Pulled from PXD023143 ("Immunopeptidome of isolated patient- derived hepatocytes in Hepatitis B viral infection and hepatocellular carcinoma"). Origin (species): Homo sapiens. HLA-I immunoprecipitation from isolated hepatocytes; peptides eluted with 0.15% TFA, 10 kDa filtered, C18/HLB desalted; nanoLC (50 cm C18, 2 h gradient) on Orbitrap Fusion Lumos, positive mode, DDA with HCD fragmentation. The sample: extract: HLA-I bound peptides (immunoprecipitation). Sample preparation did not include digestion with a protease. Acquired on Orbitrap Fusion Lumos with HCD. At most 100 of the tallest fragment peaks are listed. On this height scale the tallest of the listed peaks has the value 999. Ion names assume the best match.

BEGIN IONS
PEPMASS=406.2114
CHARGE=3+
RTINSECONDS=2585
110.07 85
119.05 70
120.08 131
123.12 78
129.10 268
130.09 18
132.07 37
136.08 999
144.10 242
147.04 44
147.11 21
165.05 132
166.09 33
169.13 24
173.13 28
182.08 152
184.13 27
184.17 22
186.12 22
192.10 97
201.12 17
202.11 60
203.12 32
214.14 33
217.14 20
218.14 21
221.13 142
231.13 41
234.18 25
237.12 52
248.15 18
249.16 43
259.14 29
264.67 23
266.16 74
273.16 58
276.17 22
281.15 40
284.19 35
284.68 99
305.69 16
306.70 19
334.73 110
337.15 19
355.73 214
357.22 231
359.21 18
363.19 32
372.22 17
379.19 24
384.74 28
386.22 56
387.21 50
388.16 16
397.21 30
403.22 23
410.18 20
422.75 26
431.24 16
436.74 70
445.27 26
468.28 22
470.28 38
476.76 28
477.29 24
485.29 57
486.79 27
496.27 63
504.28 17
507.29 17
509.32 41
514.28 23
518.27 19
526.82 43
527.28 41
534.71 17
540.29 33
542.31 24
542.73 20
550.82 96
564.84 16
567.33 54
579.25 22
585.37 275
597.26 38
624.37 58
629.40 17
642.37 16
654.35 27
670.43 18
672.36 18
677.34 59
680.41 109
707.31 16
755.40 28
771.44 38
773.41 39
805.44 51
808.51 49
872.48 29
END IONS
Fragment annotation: y1 +Y (182.08), y2 +V (281.15), y7^2 (476.76), y8^2 +T (527.28), b4 (540.29), b5 +H (677.34), b6 +K (805.44), b6^2 (403.22), b8^2 +MV (518.27), a2 (237.12), internal KMV (359.21), internal HKM (397.21), internal HKMV (496.27), internal TFKH (514.28), H immonium (110.07), F immonium (120.08), Y immonium (136.08)
Rank 1: YTFKHKMVY (secure, 99%)
Chemical formula: C59H85N13O13S
Theoretical neutral mass: 1215.6111 Da
Explained intensity: 30%
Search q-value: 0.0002
Protein: Coagulation factor VIII (F8, P00451)
Protein positions: 675-683
Neutral mass: 1215.612 Da